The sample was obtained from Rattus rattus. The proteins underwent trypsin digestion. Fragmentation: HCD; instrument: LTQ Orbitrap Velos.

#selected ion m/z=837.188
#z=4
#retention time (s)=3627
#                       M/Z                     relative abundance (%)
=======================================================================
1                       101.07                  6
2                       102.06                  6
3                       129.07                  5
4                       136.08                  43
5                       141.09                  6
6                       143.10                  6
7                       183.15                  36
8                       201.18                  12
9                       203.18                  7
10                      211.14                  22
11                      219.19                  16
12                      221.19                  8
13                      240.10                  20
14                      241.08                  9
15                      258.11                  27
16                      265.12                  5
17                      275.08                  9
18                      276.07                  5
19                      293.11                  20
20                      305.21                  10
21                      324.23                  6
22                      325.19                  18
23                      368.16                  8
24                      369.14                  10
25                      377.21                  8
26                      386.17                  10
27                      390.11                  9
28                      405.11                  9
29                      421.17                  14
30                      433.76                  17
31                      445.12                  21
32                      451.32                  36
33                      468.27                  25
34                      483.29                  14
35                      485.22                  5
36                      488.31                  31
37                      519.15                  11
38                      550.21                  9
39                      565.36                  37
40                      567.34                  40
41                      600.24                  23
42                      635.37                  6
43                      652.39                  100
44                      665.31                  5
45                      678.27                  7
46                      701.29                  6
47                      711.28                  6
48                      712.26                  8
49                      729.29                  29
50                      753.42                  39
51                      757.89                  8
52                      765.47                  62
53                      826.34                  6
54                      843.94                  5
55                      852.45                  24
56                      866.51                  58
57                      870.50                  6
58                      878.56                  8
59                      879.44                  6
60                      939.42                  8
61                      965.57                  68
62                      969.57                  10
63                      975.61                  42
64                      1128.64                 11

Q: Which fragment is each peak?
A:
y1: 451.32
y2: 565.36
y3: 652.39
y4: 765.47
y5: 878.56
y6: 975.61
y6 2+: 488.31
y12 2+: 852.45
b1: 468.27
b2: 567.34
b3: 753.42
b4: 866.51
b5: 965.57
b6: 1128.64
y3-NH3: 635.37
y12-NH3 2+: 843.94
int(PL-CO): 183.15
int(PL): 211.14
int(EQ-H2O): 240.10
int(EQ): 258.11
int(YE-CO): 265.12
int(NC[+57.0215]): 275.08
int(C[+57.0215]D): 276.07
int(YE): 293.11
int(PIL): 324.23
int(PLN): 325.19
int(QEQ-H2O): 368.16
int(QEQ): 386.17
int(NC[+57.0215]D): 390.11
int(C[+57.0215]DE): 405.11
int(YEQ): 421.17
int(PLNC[+57.0215]): 485.22
int(NC[+57.0215]DE): 519.15
int(YEQE): 550.21
int(PLNC[+57.0215]D): 600.24
int(PLNC[+57.0215]DE): 729.29
imm(Q): 101.07
imm(E): 102.06
imm(Y): 136.08
tag ion: 305.21

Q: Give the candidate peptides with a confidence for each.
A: [+304.2054]-YVWLVYEQEQPLNC[+57.0215]DEPILSNK[+304.2054] (near certain)

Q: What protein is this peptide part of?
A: Phosphatidylethanolamine-binding protein 1 (Pebp1, P31044, Rattus norvegicus), residues 120 to 141.

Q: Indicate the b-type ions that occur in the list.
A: b1, b2, b3, b4, b5 and b6.

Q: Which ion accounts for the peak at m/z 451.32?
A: For m/z 451.32, the assignment is y1: the last residue (K), charge 1+.